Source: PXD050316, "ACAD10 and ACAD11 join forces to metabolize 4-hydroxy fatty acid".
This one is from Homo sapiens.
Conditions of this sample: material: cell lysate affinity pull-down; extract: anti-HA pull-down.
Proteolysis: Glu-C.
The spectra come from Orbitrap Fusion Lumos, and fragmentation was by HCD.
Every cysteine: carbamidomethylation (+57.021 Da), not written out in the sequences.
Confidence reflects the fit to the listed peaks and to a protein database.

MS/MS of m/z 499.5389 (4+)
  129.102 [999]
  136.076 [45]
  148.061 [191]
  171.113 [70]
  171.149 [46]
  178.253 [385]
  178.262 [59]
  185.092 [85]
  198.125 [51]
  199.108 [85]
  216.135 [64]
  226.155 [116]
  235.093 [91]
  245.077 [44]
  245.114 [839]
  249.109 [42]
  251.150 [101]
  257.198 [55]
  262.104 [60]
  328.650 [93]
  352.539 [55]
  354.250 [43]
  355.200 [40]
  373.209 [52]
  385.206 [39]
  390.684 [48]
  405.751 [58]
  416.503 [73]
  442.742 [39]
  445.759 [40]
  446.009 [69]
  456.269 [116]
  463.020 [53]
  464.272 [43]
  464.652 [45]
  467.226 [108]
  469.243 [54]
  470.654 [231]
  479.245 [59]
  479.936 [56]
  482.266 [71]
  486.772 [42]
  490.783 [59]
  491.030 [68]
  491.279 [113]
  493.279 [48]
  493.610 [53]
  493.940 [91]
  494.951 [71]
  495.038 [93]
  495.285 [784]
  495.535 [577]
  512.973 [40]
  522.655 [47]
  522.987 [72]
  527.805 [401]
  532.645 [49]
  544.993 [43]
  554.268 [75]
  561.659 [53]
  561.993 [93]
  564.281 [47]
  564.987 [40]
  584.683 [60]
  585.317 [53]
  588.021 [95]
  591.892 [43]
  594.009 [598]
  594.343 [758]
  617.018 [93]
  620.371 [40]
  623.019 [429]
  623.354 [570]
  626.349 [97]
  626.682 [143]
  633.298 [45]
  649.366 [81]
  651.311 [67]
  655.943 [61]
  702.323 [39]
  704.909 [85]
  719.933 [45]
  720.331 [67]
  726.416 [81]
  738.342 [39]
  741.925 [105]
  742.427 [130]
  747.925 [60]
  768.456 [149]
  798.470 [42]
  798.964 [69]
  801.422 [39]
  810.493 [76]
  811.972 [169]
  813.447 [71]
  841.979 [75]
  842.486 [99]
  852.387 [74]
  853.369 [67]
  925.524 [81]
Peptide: KSPSLGKKDARQTPKKPE
P(correct): 99%
Also possible: -
Precursor mass error: -0.4 ppm
Bond coverage: 12 of 17
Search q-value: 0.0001
Protein match: Ribosomal L1 domain-containing protein 1 (RSL1D1, O76021)
Location: 442-459
Residues the ladder does not order: G6-K7, A10-P14
Peak labels: y(1) at 148.061, y(2) at 245.114, y(3) at 373.209, y(9)(2+) at 527.805, y(10)(2+) at 585.317, y(11)(2+) at 649.366, y(13)(2+) at 741.925, y(13)(3+) at 494.951, y(14)(2+) at 798.470, y(14)(3+) at 532.645, y(15)(2+) at 841.979, y(15)(3+) at 561.659, y(16)(3+) at 594.009, y(16)(4+) at 445.759, y(17)(3+) at 623.019, b(2) at 216.135, b(14)(2+) at 747.925, b(15)(2+) at 811.972, y(3)-18 at 355.200, b(2)-18 at 198.125, b(2)-17 at 199.108, p-18(4+) at 495.038, p-17(4+) at 495.285, int(PKK) at 354.250, int(SPSL) at 385.206, y(16)(4+) iso1 at 446.009, p-17(4+) iso1 at 495.535, y(15)(3+) iso1 at 561.993, y(16)(3+) iso1 at 594.343, y(17)(3+) iso1 at 623.354, y(13)(2+) iso1 at 742.427, y(15)(2+) iso1 at 842.486